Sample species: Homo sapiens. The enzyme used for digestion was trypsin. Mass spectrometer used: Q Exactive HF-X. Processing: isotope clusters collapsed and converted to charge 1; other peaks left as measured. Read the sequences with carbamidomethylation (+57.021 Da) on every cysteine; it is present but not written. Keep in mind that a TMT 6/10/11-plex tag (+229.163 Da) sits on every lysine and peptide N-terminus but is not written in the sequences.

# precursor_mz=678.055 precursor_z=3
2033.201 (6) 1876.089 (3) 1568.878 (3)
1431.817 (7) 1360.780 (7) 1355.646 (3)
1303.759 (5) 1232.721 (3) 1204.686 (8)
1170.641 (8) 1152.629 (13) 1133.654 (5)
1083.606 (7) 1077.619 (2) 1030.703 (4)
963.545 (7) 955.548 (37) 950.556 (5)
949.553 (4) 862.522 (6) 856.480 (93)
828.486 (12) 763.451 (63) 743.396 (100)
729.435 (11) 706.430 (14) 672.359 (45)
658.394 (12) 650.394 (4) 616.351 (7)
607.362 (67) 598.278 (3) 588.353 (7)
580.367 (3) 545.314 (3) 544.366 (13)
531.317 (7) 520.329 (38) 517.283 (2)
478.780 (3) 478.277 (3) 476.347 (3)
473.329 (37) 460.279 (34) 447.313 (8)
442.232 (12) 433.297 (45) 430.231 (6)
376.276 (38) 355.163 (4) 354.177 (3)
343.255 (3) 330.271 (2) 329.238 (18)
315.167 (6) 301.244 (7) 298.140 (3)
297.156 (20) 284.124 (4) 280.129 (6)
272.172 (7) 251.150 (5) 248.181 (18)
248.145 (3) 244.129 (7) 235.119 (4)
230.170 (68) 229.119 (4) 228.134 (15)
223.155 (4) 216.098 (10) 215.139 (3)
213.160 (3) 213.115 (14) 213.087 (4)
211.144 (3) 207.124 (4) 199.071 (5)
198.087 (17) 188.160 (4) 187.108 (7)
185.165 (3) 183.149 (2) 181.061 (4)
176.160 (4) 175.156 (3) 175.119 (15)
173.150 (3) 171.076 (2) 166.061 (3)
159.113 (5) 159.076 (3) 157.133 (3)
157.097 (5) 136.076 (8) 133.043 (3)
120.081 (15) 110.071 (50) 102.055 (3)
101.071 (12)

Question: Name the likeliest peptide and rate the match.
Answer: VMPN[Deamidated]AIVQSVGVSSGK
Estimated probability: 98%

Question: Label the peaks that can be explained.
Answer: 743.40 b5+, 856.48 b6+, 230.17 whole tag, 607.36 y4+, 763.45 y6+, 433.30 y2+, 672.36 b4+, 520.33 y3+, 376.28 y1+, 955.55 b7+, 460.28 b2+, 297.16 VQS-H2O internal, 329.24 b1+, 198.09 QS-H2O internal, 228.13 VQ internal, 706.43 y5+, 1152.63 b9-H2O+, 101.07 imm(Q), 828.49 a6+, 216.10 QS internal, 1170.64 b9+, 244.13 SVG internal, 1083.61 b8+, 187.11 SV internal, 301.24 a1+, 862.52 y7+, 315.17 VQS internal, 159.11 SV-CO internal, 157.10 VG internal, 949.55 y8+, 213.09 PN[Deamidated] internal, 284.12 PN[Deamidated]A internal, 185.17 IV-CO internal, 213.16 IV internal, 1077.62 y9+

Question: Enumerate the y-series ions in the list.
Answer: y1, y2, y3, y4, y5, y6, y7, y8 and y9.

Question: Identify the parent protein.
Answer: Apoptosis-inducing factor 1, mitochondrial (AIFM1, O95831), residues 363 to 378.

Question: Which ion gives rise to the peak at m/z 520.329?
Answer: The ion observed at m/z 520.329 is y3+. It represents the last 3 residues (SGK), charge 1+.

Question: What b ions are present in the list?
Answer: b1, b2, b4, b5, b6, b7, b8 and b9.